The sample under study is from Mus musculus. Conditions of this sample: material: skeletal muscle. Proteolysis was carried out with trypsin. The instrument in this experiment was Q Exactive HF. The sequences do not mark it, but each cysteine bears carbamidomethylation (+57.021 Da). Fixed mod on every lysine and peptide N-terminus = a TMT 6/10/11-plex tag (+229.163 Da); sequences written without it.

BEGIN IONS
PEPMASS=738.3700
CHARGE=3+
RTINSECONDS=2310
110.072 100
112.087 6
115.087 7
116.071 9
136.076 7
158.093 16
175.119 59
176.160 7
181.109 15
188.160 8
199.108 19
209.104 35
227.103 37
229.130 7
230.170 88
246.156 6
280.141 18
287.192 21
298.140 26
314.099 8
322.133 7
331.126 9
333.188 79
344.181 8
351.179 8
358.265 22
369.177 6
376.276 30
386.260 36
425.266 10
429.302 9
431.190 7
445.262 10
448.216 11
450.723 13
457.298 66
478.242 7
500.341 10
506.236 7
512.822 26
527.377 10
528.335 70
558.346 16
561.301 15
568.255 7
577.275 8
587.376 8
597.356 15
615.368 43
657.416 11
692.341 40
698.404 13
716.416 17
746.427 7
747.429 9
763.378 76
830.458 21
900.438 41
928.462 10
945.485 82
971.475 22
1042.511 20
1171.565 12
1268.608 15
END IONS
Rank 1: GVAASTNDPEAAHAMLDSAR, probability 99%
Modifications: only the fixed ones; Chemical formula: C88[13C]4H150N27[15N]O33S; Share of listed intensity explained: 85%
Fragment matches:
immonium H: 110.07
immonium R-NH3: 112.09
y1-NH3: 158.09
y1: 175.12
AH-CO internal: 181.11
PE-CO internal: 199.11
AH internal: 209.10
PE internal: 227.10
y2-NH3: 229.13
cleaved tag: 230.17
y2: 246.16
AAH internal: 280.14
b1: 287.19
PEA internal: 298.14
TND internal: 331.13
y3: 333.19
AAHA internal: 351.18
a2: 358.27
PEAA internal: 369.18
b2: 386.26
a3: 429.30
y4-NH3: 431.19
y4: 448.22
y8^2: 450.72
b3: 457.30
a4: 500.34
PEAAH internal: 506.24
b4: 528.34
y5: 561.30
y11-H2O^2: 577.28
a5: 587.38
b5-H2O: 597.36
b5: 615.37
y6: 692.34
b6-H2O: 698.40
b6: 716.42
y7: 763.38
b7: 830.46
y8: 900.44
b8-NH3: 928.46
b8: 945.49
y9: 971.48
y10: 1042.51
y12: 1268.61